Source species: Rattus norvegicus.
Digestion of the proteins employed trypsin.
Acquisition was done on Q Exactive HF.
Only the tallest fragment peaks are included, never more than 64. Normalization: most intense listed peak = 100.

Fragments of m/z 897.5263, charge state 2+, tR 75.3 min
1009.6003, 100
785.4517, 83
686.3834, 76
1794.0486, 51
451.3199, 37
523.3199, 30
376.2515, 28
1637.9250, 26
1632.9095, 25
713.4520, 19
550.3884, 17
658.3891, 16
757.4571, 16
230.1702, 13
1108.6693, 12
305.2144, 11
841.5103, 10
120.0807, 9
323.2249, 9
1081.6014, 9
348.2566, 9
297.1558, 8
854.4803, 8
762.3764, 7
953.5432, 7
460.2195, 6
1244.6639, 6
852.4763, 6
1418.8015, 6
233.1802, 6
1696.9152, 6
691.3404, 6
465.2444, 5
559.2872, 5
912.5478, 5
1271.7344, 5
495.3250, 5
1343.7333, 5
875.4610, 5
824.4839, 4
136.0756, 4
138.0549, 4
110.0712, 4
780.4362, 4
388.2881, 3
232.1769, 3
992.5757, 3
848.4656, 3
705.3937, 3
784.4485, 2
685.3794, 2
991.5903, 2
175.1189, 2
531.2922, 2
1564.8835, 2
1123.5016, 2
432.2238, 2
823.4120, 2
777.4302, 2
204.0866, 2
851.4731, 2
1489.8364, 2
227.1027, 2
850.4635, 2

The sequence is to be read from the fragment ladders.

Taking the precursor at m/z 897.5263 with its charge of 2+, we get a neutral mass of 1793.038 Da.

y series, C-terminal residue first, counted from water plus a proton (19.018):
y1 451.3199: +432.3021 = K(+304.21)
y2 550.3884: +99.0685 = V
y3 713.4520: +163.0636 = Y
y4 841.5103: +128.0583 = Q
y5 912.5478: +71.0375 = A
y6 1009.6003: +97.0525 = P
y7 1108.6693: +99.0690 = V
y8 1271.7344: +163.0651 = Y
y9 1418.8015: +147.0671 = F
Remaining mass between the last y ion and MH+: 375.24 = A with the terminal +304.21

The b ions, taken from the N-terminus, build up from a proton (1.007):
b1 376.2515: +375.2442 = A with the terminal +304.21
b2 523.3199: +147.0684 = F
b3 686.3834: +163.0635 = Y
b4 785.4517: +99.0683 = V
b6 953.5432: +168.0915 = perhaps A + P (order unknown)
b7 1081.6014: +128.0582 = Q
b8 1244.6639: +163.0625 = Y
b9 1343.7333: +99.0694 = V
Gap between the last b ion and the whole peptide (MH+, less water): 432.30 = K(+304.21)

Peptide: [+304.2071]-AFYVPAQYVK[+304.2071] | calculated mass: 1793.037 Da.

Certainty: 0.99
Ion assignments:
451.3199 → y1
550.3884 → y2
713.4520 → y3
841.5103 → y4
912.5478 → y5
1009.6003 → y6
1108.6693 → y7
1271.7344 → y8
1418.8015 → y9
376.2515 → b1
523.3199 → b2
686.3834 → b3
785.4517 → b4
953.5432 → b6
1081.6014 → b7
1244.6639 → b8
1343.7333 → b9
824.4839 → y4-NH3
992.5757 → y6-NH3
348.2566 → a1
495.3250 → a2
658.3891 → a3
757.4571 → a4
1794.0486 → precursor
297.1558 → PAQ internal
460.2195 → PAQY internal
559.2872 → PAQYV internal
120.0807 → imm(F)
136.0756 → imm(Y)
305.2144 → tag ion